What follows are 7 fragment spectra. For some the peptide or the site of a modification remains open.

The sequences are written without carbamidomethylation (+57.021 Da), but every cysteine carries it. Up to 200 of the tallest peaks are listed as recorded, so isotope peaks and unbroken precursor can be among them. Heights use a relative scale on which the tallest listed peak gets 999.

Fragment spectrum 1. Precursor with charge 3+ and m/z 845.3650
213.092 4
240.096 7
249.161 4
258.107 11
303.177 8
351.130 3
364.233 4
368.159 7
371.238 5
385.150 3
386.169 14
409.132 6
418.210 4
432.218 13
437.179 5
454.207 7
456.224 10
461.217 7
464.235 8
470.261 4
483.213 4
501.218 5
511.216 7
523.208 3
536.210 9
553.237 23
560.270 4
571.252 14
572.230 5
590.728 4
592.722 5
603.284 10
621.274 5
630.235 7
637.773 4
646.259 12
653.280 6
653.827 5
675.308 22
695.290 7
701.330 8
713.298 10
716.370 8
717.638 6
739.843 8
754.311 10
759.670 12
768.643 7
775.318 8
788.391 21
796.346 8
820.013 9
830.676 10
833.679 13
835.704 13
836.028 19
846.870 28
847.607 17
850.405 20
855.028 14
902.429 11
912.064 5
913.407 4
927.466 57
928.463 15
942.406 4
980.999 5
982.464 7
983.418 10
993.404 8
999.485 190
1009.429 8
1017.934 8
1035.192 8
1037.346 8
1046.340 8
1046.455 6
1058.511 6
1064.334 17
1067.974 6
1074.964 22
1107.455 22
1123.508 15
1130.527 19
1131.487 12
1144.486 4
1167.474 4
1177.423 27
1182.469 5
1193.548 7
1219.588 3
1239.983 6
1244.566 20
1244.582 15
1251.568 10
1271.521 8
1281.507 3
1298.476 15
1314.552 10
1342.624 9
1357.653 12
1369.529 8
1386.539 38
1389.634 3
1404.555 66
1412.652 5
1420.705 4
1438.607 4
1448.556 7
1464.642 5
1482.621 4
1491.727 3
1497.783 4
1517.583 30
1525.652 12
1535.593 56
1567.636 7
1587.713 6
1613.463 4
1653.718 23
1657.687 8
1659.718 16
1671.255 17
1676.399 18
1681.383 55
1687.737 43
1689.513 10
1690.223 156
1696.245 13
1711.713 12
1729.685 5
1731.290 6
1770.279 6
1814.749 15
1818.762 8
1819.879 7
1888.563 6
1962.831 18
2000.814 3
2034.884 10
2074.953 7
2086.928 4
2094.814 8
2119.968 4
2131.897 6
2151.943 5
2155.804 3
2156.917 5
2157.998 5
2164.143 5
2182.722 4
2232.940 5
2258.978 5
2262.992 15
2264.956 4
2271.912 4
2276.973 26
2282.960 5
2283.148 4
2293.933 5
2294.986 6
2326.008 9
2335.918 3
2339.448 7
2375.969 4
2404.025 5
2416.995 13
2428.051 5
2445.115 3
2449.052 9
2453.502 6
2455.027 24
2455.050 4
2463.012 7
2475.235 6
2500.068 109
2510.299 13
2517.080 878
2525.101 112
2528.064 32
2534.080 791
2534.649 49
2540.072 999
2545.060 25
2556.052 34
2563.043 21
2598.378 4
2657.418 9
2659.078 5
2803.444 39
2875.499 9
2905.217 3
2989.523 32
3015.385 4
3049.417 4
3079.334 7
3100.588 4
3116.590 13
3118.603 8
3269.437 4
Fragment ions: 240.096 = b2-H2O+, 258.107 = b2+, 303.177 = y2+, 368.159 = b3-H2O+, 386.169 = b3+, 432.218 = y3+, 553.237 = b5-H2O+, 571.252 = b5+, 675.308 = y5+, 759.670 = y18+++, 788.391 = y6+, 902.429 = y7+, 982.464 = y8-NH3+, 999.485 = y8+, 1009.429 = y16-NH3++, 1017.934 = y16++, 1074.964 = y17++, 1517.583 = b12-H2O+, 1535.593 = b12+, 1653.718 = y13+, 1729.685 = b14-NH3+, 2034.884 = y16+, 2131.897 = y17-NH3+, 2258.978 = y18-H2O+, 2276.973 = y18+, 2534.080 = parent+
Interpretation: EQQNAFYEILNM[+15.9949]PNLNEEQR + a calcium ion in place of two protons (+37.947 Da) (site open) (about even)

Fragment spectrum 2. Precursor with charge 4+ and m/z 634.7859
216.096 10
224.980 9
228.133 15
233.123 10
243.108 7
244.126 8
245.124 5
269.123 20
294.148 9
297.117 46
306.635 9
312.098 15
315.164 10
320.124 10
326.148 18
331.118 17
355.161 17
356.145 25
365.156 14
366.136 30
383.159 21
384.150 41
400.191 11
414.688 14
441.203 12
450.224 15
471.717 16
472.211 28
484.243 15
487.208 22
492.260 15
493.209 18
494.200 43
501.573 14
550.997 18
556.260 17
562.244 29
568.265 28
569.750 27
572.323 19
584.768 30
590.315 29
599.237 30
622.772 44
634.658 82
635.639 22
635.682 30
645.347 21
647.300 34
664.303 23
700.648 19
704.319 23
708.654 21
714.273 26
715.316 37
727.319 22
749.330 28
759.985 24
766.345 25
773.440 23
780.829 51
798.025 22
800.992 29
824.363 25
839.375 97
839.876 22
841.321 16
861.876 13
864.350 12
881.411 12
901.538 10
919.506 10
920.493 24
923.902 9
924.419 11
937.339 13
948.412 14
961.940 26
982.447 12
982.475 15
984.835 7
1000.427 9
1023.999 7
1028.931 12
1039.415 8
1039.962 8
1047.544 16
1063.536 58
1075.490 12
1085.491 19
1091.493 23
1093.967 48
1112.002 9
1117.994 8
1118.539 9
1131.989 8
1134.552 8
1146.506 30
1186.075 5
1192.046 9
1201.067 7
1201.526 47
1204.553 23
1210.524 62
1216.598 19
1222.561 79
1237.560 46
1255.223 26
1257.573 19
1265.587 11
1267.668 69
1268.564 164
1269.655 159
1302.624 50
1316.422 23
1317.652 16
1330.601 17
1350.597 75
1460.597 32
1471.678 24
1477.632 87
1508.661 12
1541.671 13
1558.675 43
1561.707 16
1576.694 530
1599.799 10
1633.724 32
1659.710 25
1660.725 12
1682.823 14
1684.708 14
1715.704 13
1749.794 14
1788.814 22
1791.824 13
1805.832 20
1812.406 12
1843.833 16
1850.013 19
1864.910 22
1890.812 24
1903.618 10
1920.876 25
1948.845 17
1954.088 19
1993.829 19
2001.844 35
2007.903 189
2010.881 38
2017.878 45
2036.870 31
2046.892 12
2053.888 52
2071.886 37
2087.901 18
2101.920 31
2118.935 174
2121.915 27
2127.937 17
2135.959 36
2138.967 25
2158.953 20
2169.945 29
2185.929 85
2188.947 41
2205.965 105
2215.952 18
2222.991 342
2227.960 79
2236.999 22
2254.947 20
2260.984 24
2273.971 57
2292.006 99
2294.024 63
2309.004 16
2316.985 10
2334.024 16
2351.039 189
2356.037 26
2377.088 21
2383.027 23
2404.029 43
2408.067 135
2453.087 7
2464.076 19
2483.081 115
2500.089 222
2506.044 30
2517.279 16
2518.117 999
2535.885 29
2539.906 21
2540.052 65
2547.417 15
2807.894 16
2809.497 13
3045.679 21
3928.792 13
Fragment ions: 216.096 = int. GAS, 228.133 = y2-H2O+, 243.108 = b3+, 297.117 = b4-NH3+, 315.164 = y3-H2O+, 356.145 = int. PEE, 384.150 = b5-NH3+, 471.717 = b10-H2O++, 472.211 = b10-NH3++, 584.768 = b12-H2O++, 599.237 = b7-NH3+, 714.273 = b8-NH3+, 839.375 = y15++, 839.876 = y15++ isotope, 1093.967 = b21-NH3++, 1112.002 = y20++, 1201.526 = b23-NH3++, 1204.553 = y23++, 1268.564 = parent++, 1350.597 = y12+, 1576.694 = y14+, 1659.710 = y15-H2O+, 1660.725 = y15-H2O+ isotope, 1788.814 = y16-NH3+, 1791.824 = b17-H2O+, 1805.832 = y16+, 1920.876 = y17+, 2007.903 = y18+, 2118.935 = y19-NH3+, 2135.959 = y19+, 2185.929 = b21-H2O+, 2205.965 = y20-NH3+, 2222.991 = y20+, 2273.971 = b22-NH3+, 2294.024 = y21+, 2334.024 = y22-NH3+, 2351.039 = y22+, 2408.067 = y23+
Interpretation: QGGASQSDKTPEELFHPLGADSQV + a calcium ion in place of two protons (+37.947 Da) (site open) (highly likely)

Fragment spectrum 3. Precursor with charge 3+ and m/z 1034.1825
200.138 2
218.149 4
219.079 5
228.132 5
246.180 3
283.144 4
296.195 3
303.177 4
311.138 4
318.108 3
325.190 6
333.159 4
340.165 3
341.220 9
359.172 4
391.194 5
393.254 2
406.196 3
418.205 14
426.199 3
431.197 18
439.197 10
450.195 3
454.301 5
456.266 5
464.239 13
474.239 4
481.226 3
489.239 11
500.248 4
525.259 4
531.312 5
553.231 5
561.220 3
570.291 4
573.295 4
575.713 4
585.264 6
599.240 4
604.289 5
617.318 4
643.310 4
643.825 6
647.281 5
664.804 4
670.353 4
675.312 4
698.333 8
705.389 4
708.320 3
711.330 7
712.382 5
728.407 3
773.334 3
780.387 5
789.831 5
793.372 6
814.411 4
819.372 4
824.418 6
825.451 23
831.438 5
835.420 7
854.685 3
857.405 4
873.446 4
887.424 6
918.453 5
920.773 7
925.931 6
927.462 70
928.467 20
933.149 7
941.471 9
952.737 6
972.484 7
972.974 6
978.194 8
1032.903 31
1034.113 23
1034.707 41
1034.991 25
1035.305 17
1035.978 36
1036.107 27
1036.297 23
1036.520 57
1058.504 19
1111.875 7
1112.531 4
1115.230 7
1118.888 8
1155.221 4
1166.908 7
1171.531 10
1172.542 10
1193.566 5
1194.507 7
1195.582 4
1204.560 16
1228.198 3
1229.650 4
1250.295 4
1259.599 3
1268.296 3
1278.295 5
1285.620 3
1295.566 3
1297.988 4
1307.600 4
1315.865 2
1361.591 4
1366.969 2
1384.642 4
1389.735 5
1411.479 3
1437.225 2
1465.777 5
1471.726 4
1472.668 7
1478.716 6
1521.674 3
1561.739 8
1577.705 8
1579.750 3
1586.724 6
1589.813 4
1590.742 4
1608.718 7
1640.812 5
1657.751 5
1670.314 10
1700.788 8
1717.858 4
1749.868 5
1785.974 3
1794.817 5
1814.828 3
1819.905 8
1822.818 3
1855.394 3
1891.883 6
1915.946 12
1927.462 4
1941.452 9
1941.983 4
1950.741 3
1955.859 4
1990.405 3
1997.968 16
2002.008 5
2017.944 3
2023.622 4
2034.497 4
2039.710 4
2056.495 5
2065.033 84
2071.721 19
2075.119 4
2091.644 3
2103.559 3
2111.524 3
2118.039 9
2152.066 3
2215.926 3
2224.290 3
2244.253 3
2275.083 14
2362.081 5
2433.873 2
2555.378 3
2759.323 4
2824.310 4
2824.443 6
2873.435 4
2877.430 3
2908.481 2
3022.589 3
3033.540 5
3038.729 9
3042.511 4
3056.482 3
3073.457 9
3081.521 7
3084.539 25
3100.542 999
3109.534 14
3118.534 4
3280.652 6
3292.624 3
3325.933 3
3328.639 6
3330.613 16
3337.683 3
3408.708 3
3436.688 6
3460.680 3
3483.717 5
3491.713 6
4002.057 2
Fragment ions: 200.138 = a2+, 228.132 = b2+, 246.180 = y2+, 341.220 = b3+, 393.254 = y3+, 454.301 = b4+, 647.281 = y11++, 711.330 = y12++, 712.382 = b6+, 728.407 = y6+, 825.451 = y7+, 1259.599 = y23++, 1437.225 = y26++, 1577.705 = y14+, 2873.435 = y26+, 3100.542 = parent+
Interpretation: NIILEEGKEILVGDVGQTVDDPYATFVK with a calcium ion in place of two protons (+37.947 Da); the site is not settled (about even); QGPVSPGPAPPPSFIMSYKLPMEDLKETS (less likely)

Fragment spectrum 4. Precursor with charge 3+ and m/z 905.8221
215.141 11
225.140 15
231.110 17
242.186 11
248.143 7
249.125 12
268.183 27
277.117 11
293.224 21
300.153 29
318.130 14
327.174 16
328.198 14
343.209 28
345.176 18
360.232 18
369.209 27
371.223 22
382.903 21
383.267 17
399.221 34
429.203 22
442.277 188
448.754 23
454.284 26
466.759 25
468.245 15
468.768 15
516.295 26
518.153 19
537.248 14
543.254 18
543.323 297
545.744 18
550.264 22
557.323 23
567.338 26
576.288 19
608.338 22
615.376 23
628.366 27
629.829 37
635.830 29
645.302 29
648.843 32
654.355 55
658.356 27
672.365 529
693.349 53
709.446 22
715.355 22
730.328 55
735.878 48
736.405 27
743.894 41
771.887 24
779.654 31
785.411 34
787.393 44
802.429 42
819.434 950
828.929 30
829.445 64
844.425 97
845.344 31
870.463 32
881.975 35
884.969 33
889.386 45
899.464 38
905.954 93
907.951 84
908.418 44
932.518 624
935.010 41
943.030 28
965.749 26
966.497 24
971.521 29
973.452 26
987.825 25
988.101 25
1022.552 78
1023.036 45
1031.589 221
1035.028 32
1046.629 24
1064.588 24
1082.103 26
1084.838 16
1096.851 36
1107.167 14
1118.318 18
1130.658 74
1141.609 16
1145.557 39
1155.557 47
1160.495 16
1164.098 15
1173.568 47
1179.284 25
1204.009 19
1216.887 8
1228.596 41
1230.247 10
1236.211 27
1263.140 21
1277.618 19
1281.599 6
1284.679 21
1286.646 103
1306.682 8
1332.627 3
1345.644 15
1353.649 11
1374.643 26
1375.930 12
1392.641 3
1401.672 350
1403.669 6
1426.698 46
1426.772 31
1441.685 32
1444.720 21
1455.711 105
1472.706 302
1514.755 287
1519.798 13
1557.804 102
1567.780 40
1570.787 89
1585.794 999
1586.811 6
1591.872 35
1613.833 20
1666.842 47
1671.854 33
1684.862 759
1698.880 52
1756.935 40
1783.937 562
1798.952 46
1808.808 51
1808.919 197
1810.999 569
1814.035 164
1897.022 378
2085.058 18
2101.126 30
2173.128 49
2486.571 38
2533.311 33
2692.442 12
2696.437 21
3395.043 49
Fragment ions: 242.186 = b2+, 249.125 = int. FE-CO, 277.117 = int. FE, 300.153 = int. DLA, 345.176 = int. DKT, 371.223 = b3+, 383.267 = int. LAVV, 399.221 = int. DLAV, 442.277 = y4+, 466.759 = y8++, 468.245 = b4-H2O+, 516.295 = y9++, 543.323 = y5+, 557.323 = y10-NH3++, 654.355 = y6-H2O+, 672.365 = y6+, 730.328 = b6+, 819.434 = y7+, 845.344 = b7+, 932.518 = y8+, 973.452 = b8+, 1022.552 = b18++, 1031.589 = y9+, 1130.658 = y10+, 1155.557 = b10-H2O+, 1164.098 = b21-H2O++, 1173.568 = b10+, 1286.646 = b11+, 1401.672 = b12+, 1514.755 = b13+, 1557.804 = a14+, 1567.780 = b14-H2O+, 1585.794 = b14+, 1666.842 = b15-H2O+, 1684.862 = b15+, 1783.937 = b16+, 1897.022 = b17+, 2101.126 = y19+, 2173.128 = b19+
Interpretation: IKEDEDDKTVLDLAVVLFETAT[-18.0106]LR (more likely than not); IKEDEDDKTVLDLAVVLFET[-18.0106]ATLR (less likely)

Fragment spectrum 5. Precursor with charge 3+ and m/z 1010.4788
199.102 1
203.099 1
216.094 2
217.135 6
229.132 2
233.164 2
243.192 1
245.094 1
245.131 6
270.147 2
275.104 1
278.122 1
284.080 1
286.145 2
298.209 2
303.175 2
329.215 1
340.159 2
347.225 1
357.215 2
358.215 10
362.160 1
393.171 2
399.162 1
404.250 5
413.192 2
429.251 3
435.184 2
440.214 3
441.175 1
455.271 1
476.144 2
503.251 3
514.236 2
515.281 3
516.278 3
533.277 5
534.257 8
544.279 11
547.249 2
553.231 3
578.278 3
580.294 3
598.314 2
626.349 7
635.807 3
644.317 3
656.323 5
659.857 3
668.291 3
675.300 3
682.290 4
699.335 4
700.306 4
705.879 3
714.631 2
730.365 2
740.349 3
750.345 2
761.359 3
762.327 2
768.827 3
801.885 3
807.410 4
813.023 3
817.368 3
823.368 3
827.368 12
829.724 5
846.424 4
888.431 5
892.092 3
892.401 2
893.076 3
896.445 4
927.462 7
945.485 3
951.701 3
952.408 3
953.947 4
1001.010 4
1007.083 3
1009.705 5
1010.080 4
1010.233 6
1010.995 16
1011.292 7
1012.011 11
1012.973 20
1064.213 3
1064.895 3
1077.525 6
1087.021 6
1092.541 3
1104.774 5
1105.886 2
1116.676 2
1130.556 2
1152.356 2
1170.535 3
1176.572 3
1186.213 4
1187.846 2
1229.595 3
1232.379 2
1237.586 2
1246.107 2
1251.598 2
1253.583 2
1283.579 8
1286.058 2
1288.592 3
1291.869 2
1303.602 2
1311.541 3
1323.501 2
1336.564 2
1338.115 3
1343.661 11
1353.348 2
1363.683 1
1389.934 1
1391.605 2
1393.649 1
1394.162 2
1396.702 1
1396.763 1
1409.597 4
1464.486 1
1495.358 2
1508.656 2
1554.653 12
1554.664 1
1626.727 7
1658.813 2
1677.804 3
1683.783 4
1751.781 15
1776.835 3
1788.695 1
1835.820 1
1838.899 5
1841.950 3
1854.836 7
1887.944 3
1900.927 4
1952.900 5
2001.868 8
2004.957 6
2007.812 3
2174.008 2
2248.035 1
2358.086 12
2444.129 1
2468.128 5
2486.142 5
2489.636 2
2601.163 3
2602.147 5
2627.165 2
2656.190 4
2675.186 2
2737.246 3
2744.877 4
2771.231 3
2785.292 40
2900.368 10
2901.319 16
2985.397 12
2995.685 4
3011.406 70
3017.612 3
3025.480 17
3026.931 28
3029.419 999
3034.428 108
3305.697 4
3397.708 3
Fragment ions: 217.135 = a2+, 245.131 = b2+, 329.215 = y3-H2O+, 347.225 = y3+, 358.215 = b3+, 404.250 = y4+, 429.251 = b4+, 515.281 = y5-H2O+, 544.279 = b5+, 644.317 = y6-NH3+, 768.827 = b13-H2O++, 827.368 = b14++, 1077.525 = y9+, 1170.535 = y20-H2O++, 1554.653 = b13+, 1835.820 = b16-H2O+, 1952.900 = b17+, 2358.086 = y20+, 2468.128 = y21-H2O+, 2486.142 = y21+, 2601.163 = y22+, 2602.147 = y22+ isotope, 2785.292 = y24+, 3029.419 = parent+
Interpretation: MLLADQGQSWKEEVVTVETWQEGSLK with a calcium ion in place of two protons (+37.947 Da); the site is not settled (about even)

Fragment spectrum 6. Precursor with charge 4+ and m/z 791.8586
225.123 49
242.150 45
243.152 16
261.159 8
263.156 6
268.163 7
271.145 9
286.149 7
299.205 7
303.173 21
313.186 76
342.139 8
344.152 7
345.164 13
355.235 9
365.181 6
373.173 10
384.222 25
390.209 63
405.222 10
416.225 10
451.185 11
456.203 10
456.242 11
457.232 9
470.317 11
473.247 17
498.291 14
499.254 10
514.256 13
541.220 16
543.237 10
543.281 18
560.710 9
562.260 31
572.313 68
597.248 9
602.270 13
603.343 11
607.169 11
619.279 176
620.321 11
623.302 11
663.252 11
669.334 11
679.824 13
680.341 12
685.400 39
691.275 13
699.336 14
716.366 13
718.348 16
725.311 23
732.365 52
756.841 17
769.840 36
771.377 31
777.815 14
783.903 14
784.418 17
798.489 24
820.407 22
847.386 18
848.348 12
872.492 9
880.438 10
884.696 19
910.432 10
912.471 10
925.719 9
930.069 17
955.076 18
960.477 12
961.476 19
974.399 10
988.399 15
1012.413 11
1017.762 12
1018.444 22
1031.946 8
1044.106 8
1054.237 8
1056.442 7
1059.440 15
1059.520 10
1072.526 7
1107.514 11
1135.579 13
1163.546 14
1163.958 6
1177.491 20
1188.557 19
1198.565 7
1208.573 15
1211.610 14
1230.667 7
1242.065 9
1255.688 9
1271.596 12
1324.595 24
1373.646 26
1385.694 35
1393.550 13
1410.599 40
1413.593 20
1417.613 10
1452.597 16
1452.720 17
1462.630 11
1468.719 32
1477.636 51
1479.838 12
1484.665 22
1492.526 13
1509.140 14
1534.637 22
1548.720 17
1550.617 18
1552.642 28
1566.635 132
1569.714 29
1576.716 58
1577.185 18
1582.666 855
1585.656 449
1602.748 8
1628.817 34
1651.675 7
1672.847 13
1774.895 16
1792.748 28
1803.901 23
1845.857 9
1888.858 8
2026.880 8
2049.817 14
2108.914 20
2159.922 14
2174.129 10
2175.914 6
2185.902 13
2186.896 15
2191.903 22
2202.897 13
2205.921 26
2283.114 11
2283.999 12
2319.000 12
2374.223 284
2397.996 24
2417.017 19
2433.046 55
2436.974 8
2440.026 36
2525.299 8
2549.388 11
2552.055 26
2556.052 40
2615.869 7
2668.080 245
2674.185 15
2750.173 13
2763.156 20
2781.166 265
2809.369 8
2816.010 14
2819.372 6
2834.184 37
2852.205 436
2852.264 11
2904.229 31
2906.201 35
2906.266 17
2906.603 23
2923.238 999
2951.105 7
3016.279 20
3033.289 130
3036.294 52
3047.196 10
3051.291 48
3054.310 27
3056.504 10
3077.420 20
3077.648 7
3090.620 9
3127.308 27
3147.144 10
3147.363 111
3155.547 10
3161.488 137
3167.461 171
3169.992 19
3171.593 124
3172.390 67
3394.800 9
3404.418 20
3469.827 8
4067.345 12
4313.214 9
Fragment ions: 225.123 = b2-NH3+, 242.150 = b2+, 243.152 = b2+ isotope, 286.149 = y3-NH3+, 303.173 = y3+, 313.186 = b3+, 373.173 = int. GSLD, 384.222 = b4+, 390.209 = y4+, 562.260 = y6+, 619.279 = y7+, 732.365 = y8+, 847.386 = y9+, 960.477 = y10+, 1017.762 = y31+++, 1059.440 = b21++, 1417.613 = y29-H2O++, 1792.748 = b17+, 2108.914 = y22+, 2433.046 = b24+, 2668.080 = y27+, 2763.156 = y28-H2O+, 2781.166 = y28+, 2834.184 = y29-H2O+, 2852.205 = y29+, 2906.201 = y30-NH3+, 2923.238 = y30+, 3033.289 = y31-H2O+, 3051.291 = y31+
Interpretation: LQAALDDEEAGGRPAMEPGNGSLDLGGDSAGR plus a potassium ion in place of a proton (+37.956 Da), site not determined (about even)

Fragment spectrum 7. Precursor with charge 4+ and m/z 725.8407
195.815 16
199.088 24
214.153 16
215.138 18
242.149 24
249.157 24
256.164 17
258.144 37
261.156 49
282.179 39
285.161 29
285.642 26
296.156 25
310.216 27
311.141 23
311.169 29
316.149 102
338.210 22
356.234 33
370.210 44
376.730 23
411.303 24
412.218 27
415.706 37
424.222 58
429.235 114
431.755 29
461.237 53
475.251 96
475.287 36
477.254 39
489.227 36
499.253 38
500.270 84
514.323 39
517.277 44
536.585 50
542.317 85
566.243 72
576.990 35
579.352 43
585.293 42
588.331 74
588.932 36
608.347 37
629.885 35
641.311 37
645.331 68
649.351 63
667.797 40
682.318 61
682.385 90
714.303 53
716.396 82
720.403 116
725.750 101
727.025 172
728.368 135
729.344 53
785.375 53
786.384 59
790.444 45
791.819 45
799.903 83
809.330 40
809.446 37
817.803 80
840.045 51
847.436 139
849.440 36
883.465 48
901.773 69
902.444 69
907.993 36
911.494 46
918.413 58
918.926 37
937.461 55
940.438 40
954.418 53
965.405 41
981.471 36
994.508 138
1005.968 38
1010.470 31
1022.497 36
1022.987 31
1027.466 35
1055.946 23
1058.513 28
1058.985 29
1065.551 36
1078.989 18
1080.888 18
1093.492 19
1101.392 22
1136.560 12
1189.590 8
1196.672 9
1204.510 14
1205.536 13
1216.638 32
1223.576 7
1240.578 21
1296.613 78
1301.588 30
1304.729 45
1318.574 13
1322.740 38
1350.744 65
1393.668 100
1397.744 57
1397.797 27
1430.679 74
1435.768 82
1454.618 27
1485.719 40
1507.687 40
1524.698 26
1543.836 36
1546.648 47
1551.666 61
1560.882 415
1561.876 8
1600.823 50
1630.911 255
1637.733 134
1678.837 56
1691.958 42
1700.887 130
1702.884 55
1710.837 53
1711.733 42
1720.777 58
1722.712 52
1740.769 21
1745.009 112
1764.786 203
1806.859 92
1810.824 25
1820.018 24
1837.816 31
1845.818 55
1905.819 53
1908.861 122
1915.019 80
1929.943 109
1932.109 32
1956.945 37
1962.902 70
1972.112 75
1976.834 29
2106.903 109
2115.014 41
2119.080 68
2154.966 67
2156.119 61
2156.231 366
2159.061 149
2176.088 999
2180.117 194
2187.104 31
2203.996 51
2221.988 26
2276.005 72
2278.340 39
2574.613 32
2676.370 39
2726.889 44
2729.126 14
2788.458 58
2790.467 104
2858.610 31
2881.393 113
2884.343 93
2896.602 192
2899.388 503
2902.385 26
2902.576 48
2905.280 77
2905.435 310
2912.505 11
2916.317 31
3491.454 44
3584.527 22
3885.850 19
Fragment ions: 256.164 = b3+, 415.706 = y7-NH3++, 424.222 = y7++, 475.251 = y4+, 588.331 = y5+, 608.347 = b6-NH3+, 682.385 = b7+, 716.396 = y6+, 847.436 = y7+, 994.508 = y8+, 1065.551 = y9+, 1136.560 = y10+, 1393.668 = y12+, 1507.687 = b14+, 1546.648 = y13+, 1764.786 = b16+, 1905.819 = y16+, 1976.834 = y17+, 2276.005 = y20+
Interpretation: IAAQLQGIEADMLDQEAAFMQIQEAK and a calcium ion in place of two protons (+37.947 Da), position not fixed by the fragments (about even)

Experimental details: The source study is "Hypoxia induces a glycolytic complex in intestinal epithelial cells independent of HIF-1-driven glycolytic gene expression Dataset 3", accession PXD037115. organism=Homo sapiens. The study asks how hypoxia promotes glycolysis beyond HIF-1-driven transcription of glycolytic enzymes. Rate-limiting glycolytic enzymes were immunoprecipitated from Caco-2 intestinal epithelial cells kept in normoxia or hypoxia (1% O2), and their interactomes were analysed by mass spectrometry. The proteins underwent trypsin digestion. The instrument in this experiment was Q Exactive. Processing: isotope clusters collapsed and converted to charge 1; other peaks left as measured.